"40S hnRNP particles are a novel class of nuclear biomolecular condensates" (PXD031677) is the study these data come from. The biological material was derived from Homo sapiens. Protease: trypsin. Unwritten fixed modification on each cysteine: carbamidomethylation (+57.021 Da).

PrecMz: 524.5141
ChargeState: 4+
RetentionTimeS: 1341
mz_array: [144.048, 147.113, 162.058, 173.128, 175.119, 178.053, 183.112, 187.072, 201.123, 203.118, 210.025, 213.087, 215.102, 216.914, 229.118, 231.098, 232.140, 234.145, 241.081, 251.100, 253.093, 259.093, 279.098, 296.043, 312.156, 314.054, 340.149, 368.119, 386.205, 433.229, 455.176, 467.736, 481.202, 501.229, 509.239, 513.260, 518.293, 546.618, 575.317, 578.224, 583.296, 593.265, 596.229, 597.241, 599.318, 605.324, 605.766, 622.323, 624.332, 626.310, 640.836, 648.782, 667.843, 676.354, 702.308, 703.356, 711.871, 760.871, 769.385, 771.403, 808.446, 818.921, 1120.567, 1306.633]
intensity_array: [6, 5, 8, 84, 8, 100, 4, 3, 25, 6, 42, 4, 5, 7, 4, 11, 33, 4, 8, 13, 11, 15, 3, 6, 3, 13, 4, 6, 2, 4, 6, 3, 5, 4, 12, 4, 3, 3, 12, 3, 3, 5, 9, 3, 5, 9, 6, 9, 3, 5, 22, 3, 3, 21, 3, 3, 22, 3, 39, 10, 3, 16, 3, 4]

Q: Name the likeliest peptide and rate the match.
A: TVEEVDAAMNARPHKVDGR
Reliability: 99%

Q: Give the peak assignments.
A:
y1+ +R: 175.119
y2+ +G: 232.140
y7+: 808.446
y9++ +AR: 518.293
y10++ +N: 575.317
y11++ +M: 640.836
y12++ +A: 676.354
y13++ +A: 711.871
y14++ +D: 769.385
y14+++: 513.260
y15++ +V: 818.921
b2+ +TV: 201.123
y12-NH3++: 667.843
y13-NH3++: 703.356
y14-NH3++: 760.871
b2-H2O+: 183.112
b3-H2O+: 312.156
a2+: 173.128
internal DA: 187.072
internal VD: 215.102
internal VE: 229.118
internal EE-CO: 231.098
internal EE-H2O: 241.081
internal EE: 259.093

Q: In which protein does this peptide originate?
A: Heterogeneous nuclear ribonucleoprotein A1 (HNRNPA1, P09651), residues 64 to 82 (not unique: other genes encoding it, 1).